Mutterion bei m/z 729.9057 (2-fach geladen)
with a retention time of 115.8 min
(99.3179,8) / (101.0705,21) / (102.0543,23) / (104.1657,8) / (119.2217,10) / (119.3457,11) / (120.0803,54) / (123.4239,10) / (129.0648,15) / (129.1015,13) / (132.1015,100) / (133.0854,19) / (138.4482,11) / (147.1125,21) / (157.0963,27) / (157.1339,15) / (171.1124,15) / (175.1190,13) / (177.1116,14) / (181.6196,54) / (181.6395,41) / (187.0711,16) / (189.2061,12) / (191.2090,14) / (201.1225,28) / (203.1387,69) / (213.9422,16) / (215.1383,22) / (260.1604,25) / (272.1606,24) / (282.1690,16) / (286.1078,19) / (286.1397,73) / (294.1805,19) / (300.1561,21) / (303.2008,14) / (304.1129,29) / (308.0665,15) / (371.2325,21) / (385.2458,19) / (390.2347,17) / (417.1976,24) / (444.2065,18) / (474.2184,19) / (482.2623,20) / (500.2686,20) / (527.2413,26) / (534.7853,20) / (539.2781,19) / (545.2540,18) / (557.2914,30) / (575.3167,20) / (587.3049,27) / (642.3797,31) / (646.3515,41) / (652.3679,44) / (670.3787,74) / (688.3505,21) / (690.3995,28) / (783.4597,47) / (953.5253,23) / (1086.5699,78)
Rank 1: VGELTGLLTSDLGAL
Confidence: firm
Other contenders: n/a
Modifications: none | Calculated mass: 1457.7977 Da | Intensity explained: 56% | Cleavages seen: 10 of 14 | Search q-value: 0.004 | Measured neutral mass: 1457.797 Da | Peptide ends: one end was not made by the enzyme | Order not fixed by the main ion series: V1-G2, L4-T5, T9-D11
Identified fragments: 101.0705 [int GA-CO], 102.0543 [Imm-E], 129.0648 [int GA], 129.1015 [a2], 132.1015 [y1], 157.0963 [b2], 171.1124 [int GL], 187.0711 [int GE], 203.1387 [y2], 215.1383 [int LT], 260.1604 [y3], 272.1606 [int LTG], 286.1397 [b3], 300.1561 [int GEL], 304.1129 [int TSD], 385.2458 [int LTGL], 417.1976 [int LTSD], 482.2623 [b5-H2O], 500.2686 [b5], 539.2781 [b6-H2O], 557.2914 [b6], 642.3797 [a7], 652.3679 [b7-H2O], 670.3787 [b7], 783.4597 [b8], 953.5253 [b10-H2O], 1086.5699 [b11]

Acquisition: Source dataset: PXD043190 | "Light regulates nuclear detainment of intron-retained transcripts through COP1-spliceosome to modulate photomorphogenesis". The origin of the sample is Arabidopsis thaliana. Experimental condition: genotype: DCS2 overexpression (YFP tag); treatment: immunoprecipitation bait DCS2 (YFP tag). enzyme=trypsin. Acquired on Orbitrap Fusion with HCD.